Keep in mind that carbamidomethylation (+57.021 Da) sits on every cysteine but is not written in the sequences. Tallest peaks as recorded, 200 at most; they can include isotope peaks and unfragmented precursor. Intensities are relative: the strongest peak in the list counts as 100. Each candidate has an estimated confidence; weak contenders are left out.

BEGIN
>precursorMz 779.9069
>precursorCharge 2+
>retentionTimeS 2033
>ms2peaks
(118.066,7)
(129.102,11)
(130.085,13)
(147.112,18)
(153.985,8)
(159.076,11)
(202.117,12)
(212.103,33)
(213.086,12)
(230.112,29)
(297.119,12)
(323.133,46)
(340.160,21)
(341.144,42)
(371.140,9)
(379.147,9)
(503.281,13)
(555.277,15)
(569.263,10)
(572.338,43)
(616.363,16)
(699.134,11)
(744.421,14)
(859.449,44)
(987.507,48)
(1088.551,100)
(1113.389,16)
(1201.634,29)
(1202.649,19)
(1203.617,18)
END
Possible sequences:
1. QTQLTQDQIQEVK, 99%
Modifications: none | Molecular formula: C65H111N19O25 | Precursor error: -0.4 ppm | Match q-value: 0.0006 | Source protein: PiggyBac transposable element-derived protein domain-containing protein (GSPATT00012475001, A0D1N4) | Protein's organism: Paramecium tetraurelia | Stretches of unproven order: Q1-T2, Q10-V12
Peak annotations: y1 (147.112) | y4 (503.281) | y5 (616.363) | y6 (744.421) | y7 (859.449) | y8 (987.507) | y9 (1088.551) | y10 (1201.634) | b2 (230.112) | y1-H2O (129.102) | y1-NH3 (130.085) | b2-H2O (212.103) | b2-NH3 (213.086) | b3-H2O (340.160) | b3-NH3 (341.144) | b5-NH3 (555.277) | a2 (202.117)

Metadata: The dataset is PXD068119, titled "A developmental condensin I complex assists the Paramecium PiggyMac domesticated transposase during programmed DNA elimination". Sample species: Paramecium tetraurelia. The enzyme used for digestion was trypsin. The experiment used timsTOF Pro 2 as its mass spectrometer.